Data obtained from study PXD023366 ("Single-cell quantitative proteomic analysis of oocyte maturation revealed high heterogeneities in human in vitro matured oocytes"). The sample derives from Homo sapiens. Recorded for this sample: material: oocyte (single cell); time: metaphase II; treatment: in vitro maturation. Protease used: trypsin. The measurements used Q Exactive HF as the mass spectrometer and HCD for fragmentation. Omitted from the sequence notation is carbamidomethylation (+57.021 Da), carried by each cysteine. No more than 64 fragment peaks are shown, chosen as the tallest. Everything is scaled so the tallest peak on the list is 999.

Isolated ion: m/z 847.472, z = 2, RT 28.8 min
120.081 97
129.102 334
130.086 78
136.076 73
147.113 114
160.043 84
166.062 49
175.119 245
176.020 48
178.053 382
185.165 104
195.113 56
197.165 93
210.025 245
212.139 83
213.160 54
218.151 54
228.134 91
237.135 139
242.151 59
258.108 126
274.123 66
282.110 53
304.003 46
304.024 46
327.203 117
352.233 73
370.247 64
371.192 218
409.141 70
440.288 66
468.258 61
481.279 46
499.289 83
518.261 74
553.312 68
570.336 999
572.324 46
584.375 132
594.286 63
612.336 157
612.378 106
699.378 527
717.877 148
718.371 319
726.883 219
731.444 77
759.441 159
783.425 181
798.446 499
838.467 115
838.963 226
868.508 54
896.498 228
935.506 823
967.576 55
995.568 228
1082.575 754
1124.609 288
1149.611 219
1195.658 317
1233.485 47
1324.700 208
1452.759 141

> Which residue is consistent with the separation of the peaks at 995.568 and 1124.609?
Subtraction gives 129.041, which matches the residue mass of glutamate (E) (129.043).

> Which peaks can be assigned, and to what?
y1 +R = 175.119, y5 = 570.336, y6 +E = 699.378, y7 +V = 798.446, y8 +H = 935.506, y8 2+ = 468.258, y9 +F = 1082.575, y10 +L = 1195.658, y11 +E = 1324.700, y12 +Q = 1452.759, y12 2+ = 726.883, y13 2+ +I = 783.425, b3 +KIQ = 370.247, b4 +E = 499.289, b5 +L = 612.378, b6 +F = 759.441, b7 +H = 896.498, b8 +V = 995.568, b9 +E = 1124.609, y5-NH3 = 553.312, y12-H2O 2+ = 717.877, y12-NH3 2+ = 718.371, b3-H2O = 352.233, b4-H2O = 481.279, a5 = 584.375, a6 = 731.444, a7 = 868.508, a8 = 967.576, prec-H2O 2+ = 838.467, prec-NH3 2+ = 838.963, int HV = 237.135, int IQ = 242.151, int QE = 258.108, int IQE = 371.192, int QELF = 518.261, imm F = 120.081

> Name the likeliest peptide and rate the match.
KIQELFHVEPGLQR
Estimated probability: 0.99